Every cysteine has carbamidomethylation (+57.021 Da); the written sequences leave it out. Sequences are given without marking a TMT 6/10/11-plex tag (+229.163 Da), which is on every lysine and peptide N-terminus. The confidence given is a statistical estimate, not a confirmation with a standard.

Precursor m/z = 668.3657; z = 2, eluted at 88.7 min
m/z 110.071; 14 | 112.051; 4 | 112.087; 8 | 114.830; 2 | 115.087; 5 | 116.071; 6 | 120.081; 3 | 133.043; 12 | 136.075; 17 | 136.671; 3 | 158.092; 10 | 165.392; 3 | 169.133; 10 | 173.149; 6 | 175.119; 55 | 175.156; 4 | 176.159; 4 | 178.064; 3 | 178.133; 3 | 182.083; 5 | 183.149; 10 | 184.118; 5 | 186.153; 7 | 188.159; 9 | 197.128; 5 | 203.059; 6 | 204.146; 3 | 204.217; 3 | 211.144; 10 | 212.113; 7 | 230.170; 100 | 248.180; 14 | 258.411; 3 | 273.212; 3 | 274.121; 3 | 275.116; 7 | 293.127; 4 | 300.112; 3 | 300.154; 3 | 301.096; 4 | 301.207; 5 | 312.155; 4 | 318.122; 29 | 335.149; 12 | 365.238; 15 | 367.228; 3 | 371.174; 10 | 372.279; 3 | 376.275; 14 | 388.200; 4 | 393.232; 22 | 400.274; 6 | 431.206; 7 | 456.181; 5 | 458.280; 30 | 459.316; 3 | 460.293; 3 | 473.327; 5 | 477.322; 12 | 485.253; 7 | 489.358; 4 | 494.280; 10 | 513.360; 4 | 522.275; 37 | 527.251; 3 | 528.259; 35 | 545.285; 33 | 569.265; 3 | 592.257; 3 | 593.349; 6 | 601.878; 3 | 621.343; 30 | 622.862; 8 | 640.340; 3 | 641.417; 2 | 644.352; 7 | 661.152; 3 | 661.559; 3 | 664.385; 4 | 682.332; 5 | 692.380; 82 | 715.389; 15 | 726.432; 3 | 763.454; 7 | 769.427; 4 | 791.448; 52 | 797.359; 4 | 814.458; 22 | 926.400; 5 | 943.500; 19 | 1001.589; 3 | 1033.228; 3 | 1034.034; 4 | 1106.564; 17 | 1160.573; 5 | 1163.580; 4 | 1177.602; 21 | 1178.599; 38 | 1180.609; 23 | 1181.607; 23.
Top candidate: YEVAVPLCR (confidence 99%)
Mods: only the fixed ones
Formula: C57[13C]4H99N14[15N]O16S
Calculated mass: 1334.7219 Da
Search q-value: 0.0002
Source protein: Kinesin light chain 3 (Klc3, Q91W40)
Position in protein: 223-231
Species: Mus musculus
Annotation:
112.087  imm(R-NH3)
133.043  imm(C(cam))
136.075  imm(Y)
158.092  y1-NH3+
169.133  internal-VP-CO
175.119  y1+
183.149  internal-PL-CO
197.128  internal-VP
211.144  internal-PL
230.170  cleaved tag
274.121  internal-LC
300.154  internal-EVA
318.122  y2-NH3+
335.149  y2+
365.238  a1+
371.174  internal-PLC
393.232  b1+
431.206  y3-NH3+
494.280  a2+
522.275  b2+
528.259  y4-NH3+
545.285  y4+
593.349  a3+
621.343  b3+
644.352  y5+
664.385  a4+
692.380  b4+
715.389  y6+
763.454  a5+
791.448  b5+
814.458  y7+
943.500  y8+
1001.589  b7+

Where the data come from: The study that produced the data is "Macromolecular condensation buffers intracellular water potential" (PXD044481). This sample is of Mus musculus origin. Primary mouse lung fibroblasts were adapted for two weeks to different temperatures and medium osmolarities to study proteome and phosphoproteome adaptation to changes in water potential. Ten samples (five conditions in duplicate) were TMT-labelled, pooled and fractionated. Lysis in urea, Lys-C/trypsin digestion, TMT10plex labelling, pooled, basic pH reverse-phase fractionation into 18 fractions, nanoLC-MS/MS on Q Exactive Plus, data-dependent acquisition. Conditions of this sample: material: primary lung fibroblasts; tmt channels: control, hypoosmotic, hyperosmotic, low temperature, high temperature (duplicates) mixed in one run. Enzymatic digestion was performed using trypsin. For these spectra the fragmentation method was HCD.